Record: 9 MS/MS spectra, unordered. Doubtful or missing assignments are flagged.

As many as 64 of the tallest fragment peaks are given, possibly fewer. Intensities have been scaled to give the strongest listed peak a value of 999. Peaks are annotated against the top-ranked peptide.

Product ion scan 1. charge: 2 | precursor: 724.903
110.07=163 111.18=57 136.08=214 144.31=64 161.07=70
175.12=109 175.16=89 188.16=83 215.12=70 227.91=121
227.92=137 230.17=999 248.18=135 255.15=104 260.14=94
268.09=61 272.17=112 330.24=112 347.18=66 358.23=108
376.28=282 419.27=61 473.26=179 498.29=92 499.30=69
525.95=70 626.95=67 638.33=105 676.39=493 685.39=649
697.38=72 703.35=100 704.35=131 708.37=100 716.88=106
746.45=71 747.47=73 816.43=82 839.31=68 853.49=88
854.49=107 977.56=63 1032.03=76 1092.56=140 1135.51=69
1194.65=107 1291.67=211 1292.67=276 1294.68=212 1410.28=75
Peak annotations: 230.17 (tag ion); 330.24 (a1); 358.23 (b1); 376.28 (y1); 473.26 (b2); 703.35 (b4); 816.43 (b5)
Putative peptide: [TMT6plex]-QDTELQEK[TMT6plex] (confidence 70%); something unlisted (confidence 30%)

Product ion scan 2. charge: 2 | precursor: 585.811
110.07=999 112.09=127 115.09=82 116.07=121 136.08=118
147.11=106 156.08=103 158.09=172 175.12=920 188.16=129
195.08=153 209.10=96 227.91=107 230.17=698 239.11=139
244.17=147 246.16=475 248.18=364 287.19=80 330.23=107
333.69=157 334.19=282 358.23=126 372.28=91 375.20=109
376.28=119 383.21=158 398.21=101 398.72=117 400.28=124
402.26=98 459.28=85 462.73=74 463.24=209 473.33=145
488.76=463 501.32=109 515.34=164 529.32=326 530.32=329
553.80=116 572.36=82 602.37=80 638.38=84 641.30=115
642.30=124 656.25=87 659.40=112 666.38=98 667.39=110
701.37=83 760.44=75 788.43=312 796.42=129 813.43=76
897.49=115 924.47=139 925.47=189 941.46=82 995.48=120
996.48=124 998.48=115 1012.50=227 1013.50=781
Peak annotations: no assignments
Putative peptide: no confident match

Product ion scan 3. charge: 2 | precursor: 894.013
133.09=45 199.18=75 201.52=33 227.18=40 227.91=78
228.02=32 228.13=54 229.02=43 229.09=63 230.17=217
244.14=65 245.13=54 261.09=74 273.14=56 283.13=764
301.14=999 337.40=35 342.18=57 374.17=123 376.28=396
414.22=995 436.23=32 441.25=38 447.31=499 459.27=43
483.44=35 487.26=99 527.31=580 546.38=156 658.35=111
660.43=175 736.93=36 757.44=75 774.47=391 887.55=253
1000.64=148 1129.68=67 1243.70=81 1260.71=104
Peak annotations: no assignments
Putative peptide: unidentified

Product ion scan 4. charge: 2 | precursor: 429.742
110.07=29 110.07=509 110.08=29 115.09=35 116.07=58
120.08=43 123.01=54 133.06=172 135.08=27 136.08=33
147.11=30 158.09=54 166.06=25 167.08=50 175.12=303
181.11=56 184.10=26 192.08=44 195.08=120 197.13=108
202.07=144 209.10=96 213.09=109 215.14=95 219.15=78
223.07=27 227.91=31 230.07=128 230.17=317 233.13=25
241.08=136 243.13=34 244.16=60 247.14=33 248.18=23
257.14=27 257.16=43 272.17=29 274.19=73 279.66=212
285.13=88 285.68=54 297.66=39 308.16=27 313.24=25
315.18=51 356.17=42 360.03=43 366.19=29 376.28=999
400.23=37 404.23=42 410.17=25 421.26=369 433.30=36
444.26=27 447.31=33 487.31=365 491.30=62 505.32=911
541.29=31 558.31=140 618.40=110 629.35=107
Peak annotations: no assignments
Putative peptide: no peptide assigned

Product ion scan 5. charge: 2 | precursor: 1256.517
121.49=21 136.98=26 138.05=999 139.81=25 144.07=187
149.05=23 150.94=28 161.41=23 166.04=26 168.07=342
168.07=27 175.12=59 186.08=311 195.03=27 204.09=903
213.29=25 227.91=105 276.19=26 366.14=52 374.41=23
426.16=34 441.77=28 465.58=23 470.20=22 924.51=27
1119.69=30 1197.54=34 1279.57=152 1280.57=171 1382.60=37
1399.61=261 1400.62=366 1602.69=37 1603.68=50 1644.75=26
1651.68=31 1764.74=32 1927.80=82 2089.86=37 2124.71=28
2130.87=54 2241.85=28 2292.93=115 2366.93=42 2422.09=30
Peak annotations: no assignments
Putative peptide: unassigned

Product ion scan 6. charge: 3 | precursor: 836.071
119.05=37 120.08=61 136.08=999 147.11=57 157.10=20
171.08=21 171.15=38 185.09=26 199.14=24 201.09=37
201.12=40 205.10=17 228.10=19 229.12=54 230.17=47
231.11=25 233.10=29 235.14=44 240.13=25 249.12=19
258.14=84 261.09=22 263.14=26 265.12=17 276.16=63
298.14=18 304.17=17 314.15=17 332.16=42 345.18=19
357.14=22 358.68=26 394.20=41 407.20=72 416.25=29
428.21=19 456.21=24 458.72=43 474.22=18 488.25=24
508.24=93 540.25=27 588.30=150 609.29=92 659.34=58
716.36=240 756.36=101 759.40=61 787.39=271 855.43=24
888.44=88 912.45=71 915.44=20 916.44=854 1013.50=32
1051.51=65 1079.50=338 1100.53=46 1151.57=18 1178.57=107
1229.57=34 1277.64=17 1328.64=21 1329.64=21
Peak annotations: 120.08 (Imm-F); 136.08 (Imm-Y); 230.17 (tag ion); 540.25 (y7²⁺); 855.43 (y12-H2O²⁺); 1079.50 (y7)
Putative peptide: [TMT6plex]-DETFGEYRSLESDNEEK[TMT6plex] (confidence 25%); something unlisted (confidence 75%)

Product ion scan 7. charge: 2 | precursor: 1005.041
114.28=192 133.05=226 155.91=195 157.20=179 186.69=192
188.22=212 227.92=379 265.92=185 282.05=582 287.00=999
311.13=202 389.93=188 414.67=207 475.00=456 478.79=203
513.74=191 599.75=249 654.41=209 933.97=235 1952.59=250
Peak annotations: no assignments
Putative peptide: none found

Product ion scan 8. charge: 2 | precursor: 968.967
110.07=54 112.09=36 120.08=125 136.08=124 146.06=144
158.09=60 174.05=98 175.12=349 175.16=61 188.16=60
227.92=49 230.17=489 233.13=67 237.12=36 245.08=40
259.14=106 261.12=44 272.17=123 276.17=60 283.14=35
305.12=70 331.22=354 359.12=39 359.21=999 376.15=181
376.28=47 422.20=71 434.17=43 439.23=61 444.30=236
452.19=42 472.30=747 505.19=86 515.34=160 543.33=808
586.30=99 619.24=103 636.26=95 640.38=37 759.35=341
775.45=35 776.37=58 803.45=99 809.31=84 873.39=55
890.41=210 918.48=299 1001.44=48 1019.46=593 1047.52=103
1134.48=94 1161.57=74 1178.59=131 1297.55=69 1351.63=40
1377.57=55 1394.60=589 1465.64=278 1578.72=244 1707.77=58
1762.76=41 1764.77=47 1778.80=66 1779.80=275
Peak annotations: no assignments
Putative peptide: unidentified

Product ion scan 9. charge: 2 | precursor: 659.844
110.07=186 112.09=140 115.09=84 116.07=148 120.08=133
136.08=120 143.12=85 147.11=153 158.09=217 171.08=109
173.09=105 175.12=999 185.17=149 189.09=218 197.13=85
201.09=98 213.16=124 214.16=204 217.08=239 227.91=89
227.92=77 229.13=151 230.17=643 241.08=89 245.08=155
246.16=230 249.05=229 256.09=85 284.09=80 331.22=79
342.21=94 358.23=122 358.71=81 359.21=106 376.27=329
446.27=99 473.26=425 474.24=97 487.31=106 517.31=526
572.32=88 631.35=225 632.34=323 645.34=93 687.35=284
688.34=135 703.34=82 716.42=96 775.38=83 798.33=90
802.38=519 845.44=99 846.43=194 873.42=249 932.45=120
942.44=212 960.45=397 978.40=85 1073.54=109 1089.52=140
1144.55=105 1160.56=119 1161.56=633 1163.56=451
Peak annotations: 112.09 (Imm-R-NH3); 158.09 (y1-NH3); 175.12 (y1); 229.13 (y2-NH3); 230.17 (tag ion); 246.16 (y2); 342.21 (y3-NH3); 517.31 (a3); 632.34 (b4); 687.35 (y6); 932.45 (a7); 942.44 (b7-H2O); 960.45 (b7); 1073.54 (b8); 1144.55 (b9)
Putative peptide: [TMT6plex]-MPSSC[Carbamidomethyl]PALAR (confidence 35%); something unlisted (confidence 65%)

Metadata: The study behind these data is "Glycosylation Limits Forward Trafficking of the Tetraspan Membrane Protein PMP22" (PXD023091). Organism of origin: Homo sapiens. The study asks how N-glycosylation and ER quality control factors limit plasma membrane trafficking of PMP22 and its Charcot-Marie-Tooth disease variants. Myc-tagged wild type, glycosylation-deficient N41Q and unstable L16P PMP22 were expressed in HEK293 cells and co-immunoprecipitated with anti-myc beads; interacting proteins were quantified by TMT 6-plex against mock (untagged) controls. Recorded for this sample: strain: HEK293; material: cell lysate; treatment: anti-myc co-immunoprecipitation (PMP22 bait); extract: anti-myc immunoprecipitate; method: TMT 6-plex, MudPIT LC-MS/MS. Protein cleavage by trypsin. Fragmentation: HCD.